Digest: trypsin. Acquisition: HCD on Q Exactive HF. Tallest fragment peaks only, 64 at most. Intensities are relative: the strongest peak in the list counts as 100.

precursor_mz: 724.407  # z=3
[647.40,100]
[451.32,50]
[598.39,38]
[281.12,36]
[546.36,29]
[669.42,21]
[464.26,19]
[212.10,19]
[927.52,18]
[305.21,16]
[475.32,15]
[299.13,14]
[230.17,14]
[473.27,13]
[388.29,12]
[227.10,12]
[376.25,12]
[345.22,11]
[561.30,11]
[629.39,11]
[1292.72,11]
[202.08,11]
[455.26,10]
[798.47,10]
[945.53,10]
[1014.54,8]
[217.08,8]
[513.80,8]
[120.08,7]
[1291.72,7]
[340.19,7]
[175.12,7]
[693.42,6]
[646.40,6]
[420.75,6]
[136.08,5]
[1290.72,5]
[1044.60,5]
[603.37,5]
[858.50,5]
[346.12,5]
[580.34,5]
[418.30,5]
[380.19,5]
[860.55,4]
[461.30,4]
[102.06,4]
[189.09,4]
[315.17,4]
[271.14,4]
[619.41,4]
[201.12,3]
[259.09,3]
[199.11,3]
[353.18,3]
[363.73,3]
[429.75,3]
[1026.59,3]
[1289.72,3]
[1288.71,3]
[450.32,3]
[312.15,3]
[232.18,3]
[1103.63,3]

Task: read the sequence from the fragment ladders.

For precursor m/z 724.407 and charge 3+: neutral mass 2170.199 Da.

y series from the C-terminal end, starting value H2O + H+ (19.018):
y1 451.32: +432.30 = K(+304.21)
y2 598.39: +147.07 = F
y3 669.42: +71.03 = A
y4 798.47: +129.05 = E
y5 927.52: +129.05 = E
y6 1014.54: +87.02 = S
From the final y ion to the full peptide (MH+): 1156.67 = residues left unassigned

Beginning at a proton (1.007), read the b ions from the N-terminus:
b1 376.25: +375.24 = A with the terminal +304.21
b2 475.32: +99.07 = V
b3 546.36: +71.04 = A
b4 647.40: +101.04 = T
b6 858.50: +211.10 = a gap, perhaps N + P
b7 945.53: +87.03 = S
b8 1044.60: +99.07 = V

b 1044.60 plus y 1014.54 differs from the neutral mass plus two protons by 113.07 = L/I

Result: [+304.2071]-AVAT[gap 211.10]SVLSEEAFK[+304.2071], incomplete where a mass is shown. I and L are not distinguished.

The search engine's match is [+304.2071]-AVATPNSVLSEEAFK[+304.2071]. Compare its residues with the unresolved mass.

211.10: PN, 211.096 by calculation
Peptide mass: 2170.213 Da (calculated).

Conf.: 99%
Interpreted peaks: 102.06 immonium E | 120.08 immonium F | 189.09 int(SE-28) | 199.11 int(TP) | 201.12 int(LS) | 202.08 int(NS) | 212.10 int(PN) | 217.08 int(SE) | 259.09 int(EE) | 281.12 int(PNS-18) | 299.13 int(PNS) | 305.21 intact tag | 346.12 int(SEE) | 376.25 b1 | 451.32 y1 | 475.32 b2 | 546.36 b3 | 598.39 y2 | 619.41 a4 | 629.39 b4-18 | 647.40 b4 | 669.42 y3 | 798.47 y4 | 858.50 b6 | 927.52 y5 | 945.53 b7 | 1014.54 y6 | 1026.59 b8-18 | 1044.60 b8